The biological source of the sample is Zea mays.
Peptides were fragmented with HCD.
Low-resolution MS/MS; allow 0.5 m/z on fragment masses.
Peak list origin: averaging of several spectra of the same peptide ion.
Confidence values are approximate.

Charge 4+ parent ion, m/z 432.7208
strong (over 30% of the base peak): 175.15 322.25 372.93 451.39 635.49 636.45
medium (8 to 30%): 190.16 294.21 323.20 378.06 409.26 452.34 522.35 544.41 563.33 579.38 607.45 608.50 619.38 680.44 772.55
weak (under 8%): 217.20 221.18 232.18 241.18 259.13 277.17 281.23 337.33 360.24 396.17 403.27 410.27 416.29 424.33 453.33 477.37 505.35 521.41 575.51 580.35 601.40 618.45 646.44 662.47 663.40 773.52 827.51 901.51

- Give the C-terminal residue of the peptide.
  Arginine (R)

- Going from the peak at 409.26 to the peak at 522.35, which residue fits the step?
  Spacing 113.09 -> leucine or isoleucine (L/I), residue mass 113.08.

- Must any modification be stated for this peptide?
  No modification to report.

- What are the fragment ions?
  y1 +R 175.15, y2 +F 322.25, y4 +QE 579.38, y5 +T 680.44, y6 +F 827.51, b2 +HR 294.21, b3 +D 409.26, b4 +I 522.35, b5 +L 635.49, b6 +H 772.55, b7 +E 901.51, b9^2 +FT 575.51, y5-H2O 662.47, y5-NH3 663.40, b2-NH3 277.17, b4-NH3 505.35, b5-NH3 618.45, a5 607.45, b6-H2O^2 or b9-H2O^3 378.06, y3 or b7^2 451.39, b3 isotope 410.27, y4 isotope 580.35, b5 isotope 636.45, b6 isotope 773.52

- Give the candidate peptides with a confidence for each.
  HRDILHEFTQEFR (0.99)